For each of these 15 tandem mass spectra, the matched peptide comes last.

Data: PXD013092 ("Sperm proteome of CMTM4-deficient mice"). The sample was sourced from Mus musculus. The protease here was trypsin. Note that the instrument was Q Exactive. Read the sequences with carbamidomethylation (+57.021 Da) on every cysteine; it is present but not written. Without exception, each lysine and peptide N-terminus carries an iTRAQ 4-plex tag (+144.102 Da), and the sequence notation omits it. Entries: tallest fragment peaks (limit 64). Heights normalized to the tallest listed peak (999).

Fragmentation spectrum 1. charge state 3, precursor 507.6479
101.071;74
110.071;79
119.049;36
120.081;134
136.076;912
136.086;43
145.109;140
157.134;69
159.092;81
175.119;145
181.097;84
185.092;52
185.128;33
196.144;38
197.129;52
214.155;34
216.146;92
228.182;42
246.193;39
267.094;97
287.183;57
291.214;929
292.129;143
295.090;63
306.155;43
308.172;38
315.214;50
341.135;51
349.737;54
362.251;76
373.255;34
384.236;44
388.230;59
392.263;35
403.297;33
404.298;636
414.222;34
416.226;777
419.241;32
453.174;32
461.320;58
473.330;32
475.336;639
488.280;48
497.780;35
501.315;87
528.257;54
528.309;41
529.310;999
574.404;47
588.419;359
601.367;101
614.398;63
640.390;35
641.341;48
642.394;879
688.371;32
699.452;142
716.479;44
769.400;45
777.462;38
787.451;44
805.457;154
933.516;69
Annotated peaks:
- y1, 291.214
- y2, 404.298
- y3, 475.336
- y4, 588.419
- y5, 716.479
- b1, 216.146
- b2, 287.183
- b3, 416.226
- b4, 529.310
- b5, 642.394
- b6, 805.457
- b7, 933.516
- y5-NH3, 699.452
- b6-H2O, 787.451
- a3, 388.230
- a4, 501.315
- a5, 614.398
- a6, 777.462
- int(LA-CO), 157.134
- int(LA), 185.128
- int(YQ), 292.129
- imm Q, 101.071
- imm Y, 136.076
- cleaved tag, 145.109
Best match: AAEILYQLALK (0.99)

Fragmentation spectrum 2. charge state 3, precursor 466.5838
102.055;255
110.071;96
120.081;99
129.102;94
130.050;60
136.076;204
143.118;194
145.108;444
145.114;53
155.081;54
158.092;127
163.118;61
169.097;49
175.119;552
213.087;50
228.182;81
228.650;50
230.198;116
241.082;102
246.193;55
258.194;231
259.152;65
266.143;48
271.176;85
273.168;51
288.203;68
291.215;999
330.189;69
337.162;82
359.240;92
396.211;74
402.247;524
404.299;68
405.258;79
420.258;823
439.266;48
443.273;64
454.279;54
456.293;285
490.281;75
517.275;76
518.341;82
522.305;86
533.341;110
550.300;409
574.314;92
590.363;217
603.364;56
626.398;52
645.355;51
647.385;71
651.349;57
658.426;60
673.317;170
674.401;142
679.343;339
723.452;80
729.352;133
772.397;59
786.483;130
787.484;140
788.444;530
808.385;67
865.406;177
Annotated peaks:
- y1, 291.215
- y2, 420.258
- y3, 533.341
- y4, 590.363
- b1, 258.194
- b3, 550.300
- b4, 679.343
- b5, 808.385
- b6, 865.406
- y2-H2O, 402.247
- a1, 230.198
- a3, 522.305
- a4, 651.349
- imm E, 102.055
- imm Y, 136.076
- cleaved tag, 145.108
Best match: IYEEEGLEK (0.99)

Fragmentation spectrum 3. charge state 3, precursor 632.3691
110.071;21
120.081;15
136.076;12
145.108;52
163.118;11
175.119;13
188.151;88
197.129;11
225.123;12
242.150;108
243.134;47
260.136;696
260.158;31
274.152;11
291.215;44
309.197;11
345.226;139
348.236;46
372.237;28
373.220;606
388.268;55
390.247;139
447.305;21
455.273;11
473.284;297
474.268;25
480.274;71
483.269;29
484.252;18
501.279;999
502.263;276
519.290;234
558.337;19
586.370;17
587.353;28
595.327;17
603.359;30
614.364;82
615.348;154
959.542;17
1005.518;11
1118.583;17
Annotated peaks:
- y1, 291.215
- y2, 348.236
- y3, 447.305
- b3++, 309.197
- b7, 959.542
- b7++, 480.274
- y4-NH3, 558.337
- b9-H2O++, 595.327
- a1, 188.151
- imm F, 120.081
- cleaved tag, 145.108
Best match: AKEVGADFTIQVGK (0.90)

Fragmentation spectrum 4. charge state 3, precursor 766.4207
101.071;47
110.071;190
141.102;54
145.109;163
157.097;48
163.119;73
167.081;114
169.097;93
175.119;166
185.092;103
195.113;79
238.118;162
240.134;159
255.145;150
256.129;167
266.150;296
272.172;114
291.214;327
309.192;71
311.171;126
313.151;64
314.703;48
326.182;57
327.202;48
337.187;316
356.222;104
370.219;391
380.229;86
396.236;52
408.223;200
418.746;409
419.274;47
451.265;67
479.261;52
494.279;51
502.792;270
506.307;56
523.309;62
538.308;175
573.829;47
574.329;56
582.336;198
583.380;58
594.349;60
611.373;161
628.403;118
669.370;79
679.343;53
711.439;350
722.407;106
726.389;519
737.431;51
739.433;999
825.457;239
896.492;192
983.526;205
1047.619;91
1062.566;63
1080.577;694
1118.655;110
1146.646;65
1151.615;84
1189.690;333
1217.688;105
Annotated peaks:
- y1, 175.119
- y2, 272.172
- y6, 582.336
- y7, 669.370
- y8, 726.389
- y9, 825.457
- y10, 896.492
- y11, 983.526
- y12, 1080.577
- y13, 1151.615
- b5, 611.373
- b6, 739.433
- b6++, 370.219
- b7++, 418.746
- b9++, 502.792
- b10++, 538.308
- b11, 1146.646
- b11++, 573.829
- b12, 1217.688
- y2-NH3, 255.145
- y3-NH3, 326.182
- y4-H2O, 396.236
- y12-H2O, 1062.566
- b4-NH3, 523.309
- b5-NH3, 594.349
- b6-NH3, 722.407
- b9-NH3++, 494.279
- a5, 583.380
- a6, 711.439
- a11, 1118.655
- a12, 1189.690
- int(AP-CO), 141.102
- int(VG), 157.097
- int(PS-H2O), 167.081
- int(AP), 169.097
- int(PS), 185.092
- int(PP), 195.113
- int(APS-H2O), 238.118
- int(APA), 240.134
- int(APS), 256.129
- int(PPA), 266.150
- int(APAA), 311.171
- int(GSPA), 313.151
- int(PPAA), 337.187
- int(PPAAA), 408.223
- int(PPAAAA), 479.261
- imm Q, 101.071
- cleaved tag, 145.109
- b11++ iso1, 574.329
Best match: RAPAAQPPAAAAPSAVGSPAAAPR (0.99)

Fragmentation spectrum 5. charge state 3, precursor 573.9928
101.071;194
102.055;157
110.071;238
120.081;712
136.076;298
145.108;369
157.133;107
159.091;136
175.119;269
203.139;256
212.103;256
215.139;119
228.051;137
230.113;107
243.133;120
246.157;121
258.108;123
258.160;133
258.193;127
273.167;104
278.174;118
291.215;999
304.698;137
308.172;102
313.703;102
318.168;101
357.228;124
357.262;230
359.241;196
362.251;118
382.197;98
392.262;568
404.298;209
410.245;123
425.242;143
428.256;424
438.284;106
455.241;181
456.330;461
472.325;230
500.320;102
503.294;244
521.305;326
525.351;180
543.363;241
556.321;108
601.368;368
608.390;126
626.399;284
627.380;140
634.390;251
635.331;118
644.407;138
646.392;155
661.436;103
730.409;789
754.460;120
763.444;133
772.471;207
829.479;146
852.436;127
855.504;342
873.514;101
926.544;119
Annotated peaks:
- y1, 291.215
- y2, 392.262
- y3, 521.305
- y4, 634.390
- b1, 246.157
- b2, 359.241
- b3, 472.325
- b4, 601.368
- b5, 730.409
- b6, 829.479
- y3-H2O, 503.294
- imm Q, 101.071
- imm E, 102.055
- cleaved tag, 145.108
Best match: TLLEEVQELETK (0.99)

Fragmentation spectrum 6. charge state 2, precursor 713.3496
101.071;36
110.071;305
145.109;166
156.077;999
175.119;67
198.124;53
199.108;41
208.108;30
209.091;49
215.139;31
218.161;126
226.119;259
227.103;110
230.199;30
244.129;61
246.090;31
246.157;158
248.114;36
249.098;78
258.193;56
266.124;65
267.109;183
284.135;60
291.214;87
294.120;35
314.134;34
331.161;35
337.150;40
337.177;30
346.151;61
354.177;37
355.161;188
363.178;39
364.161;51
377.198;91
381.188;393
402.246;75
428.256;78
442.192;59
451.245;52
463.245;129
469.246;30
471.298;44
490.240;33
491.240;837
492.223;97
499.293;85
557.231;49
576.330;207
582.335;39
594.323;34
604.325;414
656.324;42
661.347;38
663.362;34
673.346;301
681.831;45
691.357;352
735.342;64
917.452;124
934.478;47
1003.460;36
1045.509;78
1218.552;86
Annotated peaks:
- y1, 156.077
- y2, 284.135
- y3, 381.188
- y6, 735.342
- b1, 246.157
- b2, 377.198
- b3, 491.240
- b4, 604.325
- b5, 691.357
- b7, 917.452
- b8, 1045.509
- y2-H2O, 266.124
- y2-NH3, 267.109
- y3-H2O, 363.178
- y3-NH3, 364.161
- y4-NH3, 492.223
- b5-H2O, 673.346
- a1, 218.161
- a3, 463.245
- a4, 576.330
- a5, 663.362
- int(QP-CO), 198.124
- int(PE-CO), 199.108
- int(PE-H2O), 209.091
- int(QP), 226.119
- int(PE), 227.103
- int(MN), 246.090
- int(SPE), 314.134
- int(PEQ-H2O), 337.150
- int(QPQ), 354.177
- int(PEQ), 355.161
- int(SPEQ), 442.192
- imm Q, 101.071
- imm H, 110.071
- cleaved tag, 145.109
Best match: TMNISPEQPQH (0.99)

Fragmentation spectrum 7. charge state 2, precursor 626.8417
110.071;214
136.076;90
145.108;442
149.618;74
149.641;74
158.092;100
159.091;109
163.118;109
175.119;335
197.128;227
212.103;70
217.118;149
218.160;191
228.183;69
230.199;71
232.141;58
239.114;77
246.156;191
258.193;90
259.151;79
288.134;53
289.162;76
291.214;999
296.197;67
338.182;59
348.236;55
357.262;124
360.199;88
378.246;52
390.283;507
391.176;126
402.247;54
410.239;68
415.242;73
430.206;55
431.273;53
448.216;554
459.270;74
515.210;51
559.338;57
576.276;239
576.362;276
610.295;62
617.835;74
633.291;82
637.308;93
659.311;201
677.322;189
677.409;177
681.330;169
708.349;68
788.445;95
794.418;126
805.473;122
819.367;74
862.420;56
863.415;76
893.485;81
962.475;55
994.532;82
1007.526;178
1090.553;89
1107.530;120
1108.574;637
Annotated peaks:
- y1, 291.214
- y2, 390.283
- y3, 576.362
- y4, 677.409
- y5, 805.473
- y7, 1007.526
- b1, 246.156
- b3, 448.216
- b4, 576.276
- b5, 677.322
- b7, 962.475
- y3-NH3, 559.338
- y5-NH3, 788.445
- b3-H2O, 430.206
- b5-H2O, 659.311
- a1, 218.160
- parent-H2O++, 617.835
- int(TW), 288.134
- imm W, 159.091
- cleaved tag, 145.108
Best match: TSDQTWVK (0.99)

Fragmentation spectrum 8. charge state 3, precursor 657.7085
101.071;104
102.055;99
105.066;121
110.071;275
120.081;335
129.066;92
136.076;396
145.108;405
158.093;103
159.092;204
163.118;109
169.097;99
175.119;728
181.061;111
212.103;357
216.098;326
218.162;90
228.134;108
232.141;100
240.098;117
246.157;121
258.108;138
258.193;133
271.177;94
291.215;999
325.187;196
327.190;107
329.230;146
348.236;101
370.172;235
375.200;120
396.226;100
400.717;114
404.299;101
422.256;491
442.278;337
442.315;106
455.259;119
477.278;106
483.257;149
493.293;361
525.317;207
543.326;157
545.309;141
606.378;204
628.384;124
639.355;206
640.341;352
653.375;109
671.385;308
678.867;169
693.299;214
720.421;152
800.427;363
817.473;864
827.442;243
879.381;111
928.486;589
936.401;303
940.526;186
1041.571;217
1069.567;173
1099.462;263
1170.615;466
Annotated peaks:
- y1, 291.215
- y2, 422.256
- y3, 493.293
- y4, 606.378
- y5, 720.421
- y6, 817.473
- b1, 232.141
- b3, 442.278
- b4, 543.326
- b5, 671.385
- b6, 800.427
- b7, 928.486
- b8, 1041.571
- b4-H2O, 525.317
- b5-H2O, 653.375
- int(IPN), 325.187
- int(PNLA), 396.226
- imm Q, 101.071
- imm E, 102.055
- cleaved tag, 145.108
Best match: SPLTQEQLIPNLAMK (0.99)

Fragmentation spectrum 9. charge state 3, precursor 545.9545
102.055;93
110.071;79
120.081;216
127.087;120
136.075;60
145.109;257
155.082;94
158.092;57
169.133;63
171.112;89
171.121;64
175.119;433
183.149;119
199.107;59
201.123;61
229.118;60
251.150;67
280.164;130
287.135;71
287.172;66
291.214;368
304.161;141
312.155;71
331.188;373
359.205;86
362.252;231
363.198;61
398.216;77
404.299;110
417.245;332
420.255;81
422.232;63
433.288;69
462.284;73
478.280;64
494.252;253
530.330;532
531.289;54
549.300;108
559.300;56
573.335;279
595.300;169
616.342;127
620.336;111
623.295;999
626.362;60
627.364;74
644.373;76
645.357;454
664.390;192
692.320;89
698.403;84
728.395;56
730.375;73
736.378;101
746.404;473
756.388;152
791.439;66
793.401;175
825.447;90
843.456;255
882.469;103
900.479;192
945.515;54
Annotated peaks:
- y1, 175.119
- y2, 304.161
- y3, 417.245
- y4, 530.330
- y5, 645.357
- y6, 746.404
- y7, 843.456
- y7++, 422.232
- y8, 900.479
- b1, 331.188
- b2, 494.252
- b3, 623.295
- b4, 736.378
- b5, 793.401
- y1-NH3, 158.092
- y2-NH3, 287.135
- y6-H2O, 728.395
- y7-H2O, 825.447
- y8-H2O, 882.469
- a3, 595.300
- int(GP-CO), 127.087
- int(GP), 155.082
- int(IG), 171.112
- int(PT), 199.107
- int(DL-CO), 201.123
- int(DL), 229.118
- imm E, 102.055
- imm Y, 136.075
- cleaved tag, 145.109
Best match: WYEIGPTDLLER (0.99)

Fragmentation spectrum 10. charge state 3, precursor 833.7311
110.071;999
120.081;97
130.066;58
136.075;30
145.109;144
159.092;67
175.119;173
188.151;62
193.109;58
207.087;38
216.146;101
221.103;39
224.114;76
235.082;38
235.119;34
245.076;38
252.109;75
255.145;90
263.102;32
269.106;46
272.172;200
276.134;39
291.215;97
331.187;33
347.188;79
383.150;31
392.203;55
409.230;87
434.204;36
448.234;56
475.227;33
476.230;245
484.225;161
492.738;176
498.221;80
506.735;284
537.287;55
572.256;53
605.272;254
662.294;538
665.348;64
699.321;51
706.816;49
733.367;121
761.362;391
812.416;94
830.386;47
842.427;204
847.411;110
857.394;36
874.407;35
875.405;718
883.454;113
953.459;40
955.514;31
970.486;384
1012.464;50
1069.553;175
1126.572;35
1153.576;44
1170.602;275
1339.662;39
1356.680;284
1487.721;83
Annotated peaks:
- y1, 175.119
- y2, 272.172
- y3, 409.230
- y4, 537.287
- y5, 665.348
- y6, 812.416
- y7, 883.454
- y8, 970.486
- y9, 1069.553
- y10, 1170.602
- y11, 1356.680
- y12, 1487.721
- b1, 216.146
- b2, 347.188
- b3, 476.230
- b4, 605.272
- b5, 662.294
- b6, 761.362
- b7, 875.405
- b8, 1012.464
- b8++, 506.735
- b9++, 572.256
- y2-NH3, 255.145
- y3-NH3, 392.203
- y8-NH3, 953.459
- y10-NH3, 1153.576
- y11-NH3, 1339.662
- b7-H2O, 857.394
- b8-NH3++, 498.221
- b11-H2O++, 706.816
- a1, 188.151
- a3, 448.234
- a6, 733.367
- a7, 847.411
- int(NH-CO), 224.114
- int(HP), 235.119
- int(NH), 252.109
- int(HM), 269.106
- int(FQ), 276.134
- int(NHM), 383.150
- int(SAFQ), 434.204
- int(AFQQ), 475.227
- imm H, 110.071
- imm F, 120.081
- imm W, 159.092
- cleaved tag, 145.109
Best match: AMEEGVNHMWTVSAFQQHPR (0.99)

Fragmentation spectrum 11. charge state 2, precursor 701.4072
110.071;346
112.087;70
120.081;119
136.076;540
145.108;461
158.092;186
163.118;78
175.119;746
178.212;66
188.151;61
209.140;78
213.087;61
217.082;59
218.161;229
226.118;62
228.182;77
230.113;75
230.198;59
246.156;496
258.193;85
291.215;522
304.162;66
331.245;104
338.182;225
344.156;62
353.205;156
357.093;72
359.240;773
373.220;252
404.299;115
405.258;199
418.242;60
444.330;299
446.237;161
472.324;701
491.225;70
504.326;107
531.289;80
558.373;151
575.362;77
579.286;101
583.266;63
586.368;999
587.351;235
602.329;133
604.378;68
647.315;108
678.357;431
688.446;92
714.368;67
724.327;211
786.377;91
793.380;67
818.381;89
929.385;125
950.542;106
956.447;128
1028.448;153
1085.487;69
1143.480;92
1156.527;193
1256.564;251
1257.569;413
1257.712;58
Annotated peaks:
- y1, 291.215
- y2, 405.258
- y3, 504.326
- y4, 575.362
- y5, 688.446
- y7, 950.542
- b2, 353.205
- b5, 714.368
- a1, 188.151
- imm H, 110.071
- imm F, 120.081
- cleaved tag, 145.108
Best match: AHVFDLAVNK (0.90)

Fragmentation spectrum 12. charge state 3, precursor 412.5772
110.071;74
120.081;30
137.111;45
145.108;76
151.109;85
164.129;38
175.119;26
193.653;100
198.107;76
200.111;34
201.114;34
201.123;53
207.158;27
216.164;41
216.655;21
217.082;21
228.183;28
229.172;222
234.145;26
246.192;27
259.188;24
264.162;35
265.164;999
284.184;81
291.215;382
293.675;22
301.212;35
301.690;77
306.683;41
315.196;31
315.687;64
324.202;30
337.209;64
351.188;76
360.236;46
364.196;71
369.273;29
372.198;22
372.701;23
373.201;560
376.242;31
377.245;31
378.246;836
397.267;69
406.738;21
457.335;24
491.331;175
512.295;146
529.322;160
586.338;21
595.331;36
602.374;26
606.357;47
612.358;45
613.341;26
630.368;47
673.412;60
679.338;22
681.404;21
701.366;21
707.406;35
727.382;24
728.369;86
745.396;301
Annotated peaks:
- y1, 291.215
- y2, 378.246
- y3, 491.331
- y4, 606.357
- y5, 707.406
- b1, 301.212
- b1++, 151.109
- b3, 529.322
- b3++, 265.164
- b4, 630.368
- b4++, 315.687
- b5, 745.396
- b5++, 373.201
- y2-H2O, 360.236
- b2-NH3, 397.267
- b3-NH3, 512.295
- b4-H2O, 612.358
- b4-NH3, 613.341
- b4-H2O++, 306.683
- b5-H2O, 727.382
- b5-NH3, 728.369
- b5-H2O++, 364.196
- a4, 602.374
- int(LS), 201.123
- int(DT), 217.082
- cleaved tag, 145.108
Best match: RIDTDLSK (0.99)

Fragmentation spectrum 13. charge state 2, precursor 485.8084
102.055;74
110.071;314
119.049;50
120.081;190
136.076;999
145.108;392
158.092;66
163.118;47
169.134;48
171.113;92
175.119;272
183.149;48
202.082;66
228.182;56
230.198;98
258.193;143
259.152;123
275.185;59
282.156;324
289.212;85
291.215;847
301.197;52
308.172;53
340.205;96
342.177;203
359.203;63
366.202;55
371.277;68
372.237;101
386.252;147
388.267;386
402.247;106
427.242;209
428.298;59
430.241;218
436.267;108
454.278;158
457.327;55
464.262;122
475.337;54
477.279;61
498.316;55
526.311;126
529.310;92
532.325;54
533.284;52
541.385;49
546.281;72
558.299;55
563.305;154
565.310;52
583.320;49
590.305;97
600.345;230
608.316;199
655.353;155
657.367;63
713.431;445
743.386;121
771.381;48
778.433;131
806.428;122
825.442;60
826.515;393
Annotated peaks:
- y1, 175.119
- y3, 359.203
- y4, 430.241
- y6, 600.345
- y7, 713.431
- b1, 258.193
- b2, 371.277
- b3, 428.298
- b4, 541.385
- y1-NH3, 158.092
- y3-NH3, 342.177
- y6-NH3, 583.320
- a1, 230.198
- cleaved tag, 145.108
Best match: ILGLAPSR (0.90)

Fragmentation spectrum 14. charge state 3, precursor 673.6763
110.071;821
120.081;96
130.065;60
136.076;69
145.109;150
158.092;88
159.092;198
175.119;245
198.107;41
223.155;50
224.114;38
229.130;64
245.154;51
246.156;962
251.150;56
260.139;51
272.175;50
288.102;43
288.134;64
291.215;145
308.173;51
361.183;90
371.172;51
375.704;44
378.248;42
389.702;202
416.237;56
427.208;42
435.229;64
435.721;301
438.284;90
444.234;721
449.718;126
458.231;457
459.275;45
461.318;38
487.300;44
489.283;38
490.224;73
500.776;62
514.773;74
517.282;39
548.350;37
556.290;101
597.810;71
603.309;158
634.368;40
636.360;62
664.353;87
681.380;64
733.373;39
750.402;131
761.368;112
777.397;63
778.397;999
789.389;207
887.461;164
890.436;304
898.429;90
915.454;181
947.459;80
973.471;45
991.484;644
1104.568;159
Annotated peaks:
- y1, 175.119
- y2, 246.156
- y3, 361.183
- y4, 490.224
- y5, 603.309
- y6, 789.389
- y7, 890.436
- y8, 991.484
- y9, 1104.568
- b2, 416.237
- b3, 517.282
- b4, 664.353
- b5, 778.397
- b5++, 389.702
- b6, 915.454
- b6++, 458.231
- b7++, 514.773
- y1-NH3, 158.092
- y2-NH3, 229.130
- y8-H2O, 973.471
- b5-NH3, 761.368
- b6-NH3, 898.429
- b6-NH3++, 449.718
- b8-H2O++, 556.290
- a4, 636.360
- a5, 750.402
- a6, 887.461
- int(HL-CO), 223.155
- int(HL), 251.150
- int(TW-CO), 260.139
- int(TW), 288.134
- imm H, 110.071
- imm F, 120.081
- imm W, 159.092
- cleaved tag, 145.109
Best match: RDTFNHLTTWLEDAR (0.99)

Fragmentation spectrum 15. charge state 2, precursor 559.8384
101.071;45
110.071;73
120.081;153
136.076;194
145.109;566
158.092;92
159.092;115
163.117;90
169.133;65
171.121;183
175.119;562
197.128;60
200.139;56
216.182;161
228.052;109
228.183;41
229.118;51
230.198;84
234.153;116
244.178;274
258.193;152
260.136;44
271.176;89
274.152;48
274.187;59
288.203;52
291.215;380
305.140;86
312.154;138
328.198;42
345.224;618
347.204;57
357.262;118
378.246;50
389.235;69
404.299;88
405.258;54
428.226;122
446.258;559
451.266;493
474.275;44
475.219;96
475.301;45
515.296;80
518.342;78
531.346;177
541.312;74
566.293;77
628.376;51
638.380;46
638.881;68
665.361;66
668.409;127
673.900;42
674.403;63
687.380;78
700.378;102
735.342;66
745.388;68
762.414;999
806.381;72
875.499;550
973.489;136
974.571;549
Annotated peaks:
- y1, 175.119
- y2, 288.203
- y3, 451.266
- y4, 566.293
- y5, 665.361
- y6, 762.414
- y7, 875.499
- b1, 244.178
- b2, 357.262
- b5, 668.409
- y1-NH3, 158.092
- y2-NH3, 271.176
- y6-NH3, 745.388
- a1, 216.182
- int(PVD), 312.154
- int(PVDY), 475.219
- imm Y, 136.076
- cleaved tag, 145.109
Best match: VLPVDYLR (0.99)